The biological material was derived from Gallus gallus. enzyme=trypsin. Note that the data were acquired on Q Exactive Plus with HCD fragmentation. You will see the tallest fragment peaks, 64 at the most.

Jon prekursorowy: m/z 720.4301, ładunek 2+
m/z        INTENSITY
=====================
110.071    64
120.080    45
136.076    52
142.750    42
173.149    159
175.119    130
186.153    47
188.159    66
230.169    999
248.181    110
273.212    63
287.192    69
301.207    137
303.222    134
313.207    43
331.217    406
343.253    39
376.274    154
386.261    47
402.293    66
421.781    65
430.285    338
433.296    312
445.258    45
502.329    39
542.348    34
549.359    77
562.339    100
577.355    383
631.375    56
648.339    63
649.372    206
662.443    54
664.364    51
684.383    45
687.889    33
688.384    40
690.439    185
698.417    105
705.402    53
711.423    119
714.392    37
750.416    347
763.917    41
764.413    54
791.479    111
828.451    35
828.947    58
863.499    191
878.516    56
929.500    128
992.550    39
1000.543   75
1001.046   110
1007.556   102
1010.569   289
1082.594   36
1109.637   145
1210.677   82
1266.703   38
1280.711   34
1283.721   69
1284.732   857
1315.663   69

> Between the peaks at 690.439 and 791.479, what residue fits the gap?
The spacing of 101.040 matches threonine (T), whose residue mass is 101.048.

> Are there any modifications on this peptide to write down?
Yes, a TMT 6/10/11-plex tag on the N-terminus and a TMT 6/10/11-plex tag on K9.

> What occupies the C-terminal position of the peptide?
Lysine, i.e. K.

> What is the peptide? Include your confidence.
#1 [TMT6plex]-TVFITSEGK[TMT6plex] - 99%

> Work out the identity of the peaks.
- F immonium, 120.080
- cleaved tag, 230.169
- a1, 303.222
- b1, 331.217
- y1, 376.274
- a2, 402.293
- b2, 430.285
- y2, 433.296
- a3, 549.359
- y3, 562.339
- b3, 577.355
- y4, 649.372
- a4, 662.443
- b4, 690.439
- precursor-H2O²⁺, 711.423
- y5, 750.416
- b5, 791.479
- y6, 863.499
- b6, 878.516
- y7-H2O, 992.550
- b7, 1007.556
- y7, 1010.569
- y8, 1109.637